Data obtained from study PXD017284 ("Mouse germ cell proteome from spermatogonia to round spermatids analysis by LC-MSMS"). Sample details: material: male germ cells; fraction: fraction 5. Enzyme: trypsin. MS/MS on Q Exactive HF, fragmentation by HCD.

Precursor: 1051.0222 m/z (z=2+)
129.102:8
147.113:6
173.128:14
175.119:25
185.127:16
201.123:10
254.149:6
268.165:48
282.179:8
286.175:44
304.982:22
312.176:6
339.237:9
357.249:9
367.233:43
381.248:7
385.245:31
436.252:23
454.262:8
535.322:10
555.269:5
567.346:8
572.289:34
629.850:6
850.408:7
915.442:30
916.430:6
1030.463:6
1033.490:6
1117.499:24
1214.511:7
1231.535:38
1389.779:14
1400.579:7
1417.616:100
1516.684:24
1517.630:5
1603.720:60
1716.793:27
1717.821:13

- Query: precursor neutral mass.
  2100.030 Da, from (m/z − 1.00728) × 2.

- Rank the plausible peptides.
    LATVISVWNSDTQNPYHR, confident, 99%

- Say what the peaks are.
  [(173.128, "TV-CO internal"), (175.119, "y1"), (185.127, "b2"), (201.123, "TV internal"), (268.165, "b3-H2O"), (286.175, "b3"), (312.176, "y2"), (357.249, "a4"), (367.233, "b4-H2O"), (385.245, "b4"), (555.269, "y4-NH3"), (567.346, "b6-H2O"), (572.289, "y4"), (915.442, "y7"), (1030.463, "y8"), (1117.499, "y9"), (1214.511, "y10-NH3"), (1231.535, "y10"), (1400.579, "y11-NH3"), (1417.616, "y11"), (1516.684, "y12"), (1603.720, "y13"), (1716.793, "y14")]

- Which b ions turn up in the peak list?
  b2, b3 and b4.

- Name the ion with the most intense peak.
  That peak, m/z 1417.616, is y11: the last 11 residues (WNSDTQNPYHR), charge 1+.

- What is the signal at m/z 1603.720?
  m/z 1603.720 is due to y13, that is, the last 13 residues (SVWNSDTQNPYHR), charge 1+.